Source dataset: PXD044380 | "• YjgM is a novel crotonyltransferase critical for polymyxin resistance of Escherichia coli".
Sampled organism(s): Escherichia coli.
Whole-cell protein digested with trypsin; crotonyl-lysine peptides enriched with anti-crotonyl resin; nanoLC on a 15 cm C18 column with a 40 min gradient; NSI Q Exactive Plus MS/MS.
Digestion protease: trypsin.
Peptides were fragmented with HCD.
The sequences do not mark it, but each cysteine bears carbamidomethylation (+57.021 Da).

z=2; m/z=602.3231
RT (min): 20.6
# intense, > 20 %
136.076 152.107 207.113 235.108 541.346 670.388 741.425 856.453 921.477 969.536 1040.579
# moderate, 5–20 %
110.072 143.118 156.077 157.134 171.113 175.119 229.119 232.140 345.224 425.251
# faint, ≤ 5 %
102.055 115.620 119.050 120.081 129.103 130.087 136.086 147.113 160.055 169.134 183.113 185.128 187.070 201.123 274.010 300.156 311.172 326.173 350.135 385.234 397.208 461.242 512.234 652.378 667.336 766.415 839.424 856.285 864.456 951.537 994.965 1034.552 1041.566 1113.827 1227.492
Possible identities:
#1 YAIDAEK[+68.0262]IGR (prob. 0.99)
Modifications: crotonylation on K7
Molecular formula: C54H86N14O17
Mass error: +1.8 ppm
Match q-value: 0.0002
Source protein: dTDP-glucose 4,6-dehydratase 1 (rfbB, P37759)
Measured neutral mass: 1202.632 Da
Ion assignments: 856.453 (y7) | 136.076 (imm. Y) | 207.113 (a2) | 235.108 (b2) | 741.425 (y6) | 969.536 (y8) | 1040.579 (y9) | 670.388 (y5) | 541.346 (y4) | 171.113 (int(IG)) | 232.140 (y2) | 175.119 (y1) | 157.134 (int(AI-CO)) | 345.224 (y3) | 143.118 (int(IG-CO)) | 229.119 (int(ID)) | 201.123 (int(ID-CO)) | 300.156 (int(AID)) | 512.234 (int(DAEK[+68.0262])) | 397.208 (int(AEK[+68.0262])) | 652.378 (y5-H2O) | 839.424 (y7-NH3) | 102.055 (imm. E) | 185.128 (int(AI)) | 326.173 (int(EK[+68.0262])) | 187.070 (int(DA))